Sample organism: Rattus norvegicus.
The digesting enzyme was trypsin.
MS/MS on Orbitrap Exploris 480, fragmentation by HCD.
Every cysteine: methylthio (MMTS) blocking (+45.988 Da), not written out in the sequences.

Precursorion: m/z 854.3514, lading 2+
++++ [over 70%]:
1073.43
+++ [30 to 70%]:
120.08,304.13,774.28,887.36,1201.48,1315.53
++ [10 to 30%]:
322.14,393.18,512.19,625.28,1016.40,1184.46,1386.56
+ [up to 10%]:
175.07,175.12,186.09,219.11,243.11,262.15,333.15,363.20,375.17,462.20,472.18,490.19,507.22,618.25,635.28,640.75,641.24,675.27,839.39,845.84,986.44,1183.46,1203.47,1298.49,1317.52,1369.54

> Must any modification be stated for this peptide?
Nope.

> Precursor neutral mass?
Take the m/z, subtract 1.00728, multiply what remains by 2, and you get 1706.688 Da.

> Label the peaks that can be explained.
* 175.12 = y1 +R
* 262.15 = y2 +S
* 363.20 = y3 +T
* 512.19 = y4 +C
* 625.28 = y5 +L
* 774.28 = y6 +C
* 887.36 = y7 +I
* 1016.40 = y8 +E
* 1073.43 = y9 +G
* 1201.48 = y10 +Q
* 1315.53 = y11 +N
* 1386.56 = y12 +A
* 175.07 = b2 +SS
* 322.14 = b3 +F
* 393.18 = b4 +A
* 507.22 = b5 +N
* 635.28 = b6 +Q
* 1183.46 = y10-H2O
* 1184.46 = y10-NH3
* 1298.49 = y11-NH3
* 1369.54 = y12-NH3
* 304.13 = b3-H2O
* 375.17 = b4-H2O
* 490.19 = b5-NH3
* 618.25 = b6-NH3
* 675.27 = b7-NH3
* 845.84 = precursor-NH3²⁺
* 186.09 = int AN
* 219.11 = int FA
* 243.11 = int NQ
* 333.15 = int FAN
* 120.08 = imm. F

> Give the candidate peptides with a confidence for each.
SSFANQGEICLCTSR 99%